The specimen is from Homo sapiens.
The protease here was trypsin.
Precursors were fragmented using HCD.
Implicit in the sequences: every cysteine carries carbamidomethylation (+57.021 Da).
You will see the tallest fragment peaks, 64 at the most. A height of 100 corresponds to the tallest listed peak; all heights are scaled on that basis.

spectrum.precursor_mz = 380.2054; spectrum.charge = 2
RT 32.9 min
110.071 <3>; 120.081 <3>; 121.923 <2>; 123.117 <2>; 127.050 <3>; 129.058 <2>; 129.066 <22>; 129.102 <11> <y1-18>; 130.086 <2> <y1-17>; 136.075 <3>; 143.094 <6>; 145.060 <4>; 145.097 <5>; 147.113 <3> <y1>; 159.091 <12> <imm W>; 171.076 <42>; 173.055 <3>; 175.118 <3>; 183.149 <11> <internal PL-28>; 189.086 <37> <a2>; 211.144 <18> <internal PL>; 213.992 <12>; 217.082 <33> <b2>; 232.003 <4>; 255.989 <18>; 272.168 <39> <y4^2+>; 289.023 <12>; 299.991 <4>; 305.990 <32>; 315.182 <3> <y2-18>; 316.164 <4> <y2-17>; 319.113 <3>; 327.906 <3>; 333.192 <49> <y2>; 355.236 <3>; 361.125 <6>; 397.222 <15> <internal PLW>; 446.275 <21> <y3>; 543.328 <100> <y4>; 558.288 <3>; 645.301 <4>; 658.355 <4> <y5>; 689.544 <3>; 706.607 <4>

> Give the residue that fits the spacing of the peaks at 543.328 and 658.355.
The gap comes to 115.027. The residue that fits is aspartate (D), residue mass 115.027.

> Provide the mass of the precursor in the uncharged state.
758.396 Da [(m/z − 1.00728) × 2].

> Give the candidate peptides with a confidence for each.
TDPLWK
Estimated probability: 99%
Other contenders: none close

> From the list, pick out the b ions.
b2.

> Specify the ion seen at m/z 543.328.
For m/z 543.328, the assignment is y4: the last 4 residues (PLWK), charge 1+.

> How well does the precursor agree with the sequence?
Calculation gives m/z 380.2054, hence an error of -0.1 ppm.